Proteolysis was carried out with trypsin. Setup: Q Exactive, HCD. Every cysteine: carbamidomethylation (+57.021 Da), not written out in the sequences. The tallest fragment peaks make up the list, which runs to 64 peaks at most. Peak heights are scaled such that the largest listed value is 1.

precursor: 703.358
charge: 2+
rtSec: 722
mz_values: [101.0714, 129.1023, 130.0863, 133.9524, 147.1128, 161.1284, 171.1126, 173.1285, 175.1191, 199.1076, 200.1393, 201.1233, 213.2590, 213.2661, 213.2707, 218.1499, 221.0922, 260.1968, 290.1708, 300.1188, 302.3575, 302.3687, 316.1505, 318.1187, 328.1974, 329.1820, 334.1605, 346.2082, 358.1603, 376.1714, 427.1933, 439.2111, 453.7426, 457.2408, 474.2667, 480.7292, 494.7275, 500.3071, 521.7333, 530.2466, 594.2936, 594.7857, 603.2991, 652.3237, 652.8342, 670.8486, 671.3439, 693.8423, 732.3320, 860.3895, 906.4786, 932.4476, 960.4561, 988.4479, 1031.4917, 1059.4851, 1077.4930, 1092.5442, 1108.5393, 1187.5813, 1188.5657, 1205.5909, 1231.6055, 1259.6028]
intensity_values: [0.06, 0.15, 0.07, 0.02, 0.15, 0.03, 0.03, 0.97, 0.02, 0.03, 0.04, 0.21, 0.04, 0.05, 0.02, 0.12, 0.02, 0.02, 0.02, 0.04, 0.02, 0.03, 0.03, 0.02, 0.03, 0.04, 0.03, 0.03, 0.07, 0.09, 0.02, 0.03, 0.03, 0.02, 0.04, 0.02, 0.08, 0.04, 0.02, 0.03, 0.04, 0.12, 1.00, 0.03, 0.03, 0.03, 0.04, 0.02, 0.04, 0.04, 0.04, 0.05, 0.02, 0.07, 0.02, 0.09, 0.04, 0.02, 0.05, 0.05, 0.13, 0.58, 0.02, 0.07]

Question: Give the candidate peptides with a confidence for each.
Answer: TVPSDRFEQQAK
Chance of being right: 0.90
Alternative assignments: TVPSDREFQQAK (confidence 0.10)
These differ by one swap of neighbours.

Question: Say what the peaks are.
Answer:
147.1128 y1+
218.1499 y2+
346.2082 y3+
474.2667 y4+
906.4786 y7+
453.7426 y7++
1108.5393 y9+
1205.5909 y10+
652.8342 y11++
201.1233 b2+
932.4476 b8+
1188.5657 b10+
594.7857 b10++
1259.6028 b11+
129.1023 y1-H2O+
130.0863 y1-NH3+
200.1393 y2-H2O+
328.1974 y3-H2O+
329.1820 y3-NH3+
457.2408 y4-NH3+
1187.5813 y10-H2O+
594.2936 y10-H2O++
173.1285 a2+
1231.6055 a11+
300.1188 int(PSD)
732.3320 int(PSDRFE)
101.0714 Imm-Q

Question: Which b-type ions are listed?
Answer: b2, b8, b10 and b11.

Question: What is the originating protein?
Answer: Periplasmic chaperone PpiD (JBJ86_07665, A0AAN5PJ34), residues 190 to 201; the same sequence is also encoded elsewhere (other genes: 4).